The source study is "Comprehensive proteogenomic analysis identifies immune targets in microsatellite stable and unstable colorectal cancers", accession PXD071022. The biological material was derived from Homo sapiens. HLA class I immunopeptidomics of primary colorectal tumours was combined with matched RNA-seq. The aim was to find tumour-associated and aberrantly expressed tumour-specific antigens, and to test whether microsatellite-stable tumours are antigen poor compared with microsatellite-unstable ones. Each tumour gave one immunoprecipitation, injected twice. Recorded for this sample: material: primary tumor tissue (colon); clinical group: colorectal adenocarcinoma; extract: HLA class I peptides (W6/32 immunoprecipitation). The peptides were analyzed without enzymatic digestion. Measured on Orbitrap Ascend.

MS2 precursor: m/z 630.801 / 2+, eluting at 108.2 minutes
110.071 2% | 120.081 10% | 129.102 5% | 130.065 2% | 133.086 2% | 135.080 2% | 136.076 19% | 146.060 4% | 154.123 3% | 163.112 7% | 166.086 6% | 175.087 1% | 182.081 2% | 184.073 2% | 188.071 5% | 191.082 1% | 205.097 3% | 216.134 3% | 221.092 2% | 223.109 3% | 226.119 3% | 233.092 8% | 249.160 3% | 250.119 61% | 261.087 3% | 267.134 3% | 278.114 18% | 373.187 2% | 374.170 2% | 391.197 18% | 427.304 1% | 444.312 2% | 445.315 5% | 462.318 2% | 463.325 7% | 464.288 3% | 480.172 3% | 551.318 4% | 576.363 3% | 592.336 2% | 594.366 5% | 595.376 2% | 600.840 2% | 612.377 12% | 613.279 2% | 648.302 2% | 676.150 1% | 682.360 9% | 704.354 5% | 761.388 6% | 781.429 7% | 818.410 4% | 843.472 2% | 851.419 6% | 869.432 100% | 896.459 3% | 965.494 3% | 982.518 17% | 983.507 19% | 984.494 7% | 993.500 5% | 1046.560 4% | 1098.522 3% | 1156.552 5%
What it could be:
#1 NYSDVMSKLGF [99%]
Modifications: none | Elemental formula: C56H85N13O18S | Calculated mass: 1259.5856 Da | Share of listed intensity explained: 32% | Cleavages seen: 8 of 10 | Species: Homo sapiens
Fragment assignments: 250.119 = a2, 136.076 = immonium Y, 278.114 = b2, 120.081 = immonium F, 682.360 = y6, 781.429 = y7, 166.086 = y1, 551.318 = y5, 896.459 = y8, 261.087 = b2-NH3, 480.172 = b4, 205.097 = y2-H2O, 464.288 = y4, 223.109 = y2